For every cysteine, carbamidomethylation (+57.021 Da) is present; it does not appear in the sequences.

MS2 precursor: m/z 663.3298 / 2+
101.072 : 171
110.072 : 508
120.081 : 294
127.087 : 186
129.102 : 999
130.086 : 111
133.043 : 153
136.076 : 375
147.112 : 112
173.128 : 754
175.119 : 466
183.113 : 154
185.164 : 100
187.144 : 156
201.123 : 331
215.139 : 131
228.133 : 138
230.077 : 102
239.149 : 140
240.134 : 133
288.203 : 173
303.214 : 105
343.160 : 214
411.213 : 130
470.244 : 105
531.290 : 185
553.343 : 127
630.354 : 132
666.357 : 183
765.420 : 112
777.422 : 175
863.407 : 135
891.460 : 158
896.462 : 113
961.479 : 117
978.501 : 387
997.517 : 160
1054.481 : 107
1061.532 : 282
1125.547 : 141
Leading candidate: TVM[+15.9949]SNFVNELR (prob. 0.99)
PTMs: oxidation on M3
Elemental formula: C56H92N16O19S
Mass error: +0.4 ppm
Bonds covered: 8 of 10
Protein: NTR domain-containing protein (DPMN_187031, A0A9D4DN93)
Location: 1517-1527
Organism: Dreissena polymorpha
Measured neutral mass: 1324.645 Da
Stretches of unproven order: T1-V2, N8-E9
Peak labels: [(120.081, "F immonium"), (173.128, "a2"), (175.119, "y1"), (183.113, "b2-H2O"), (201.123, "b2"), (288.203, "y2"), (343.160, "VNE internal"), (531.290, "y4"), (630.354, "y5"), (777.422, "y6"), (891.460, "y7"), (961.479, "y8-NH3"), (978.501, "y8"), (1061.532, "y9-CH4SO"), (1125.547, "y9")]

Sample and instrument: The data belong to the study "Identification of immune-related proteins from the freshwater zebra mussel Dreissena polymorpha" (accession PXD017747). This one is from Dreissena polymorpha. Digestion of the proteins employed trypsin. Recorded on Q Exactive HF.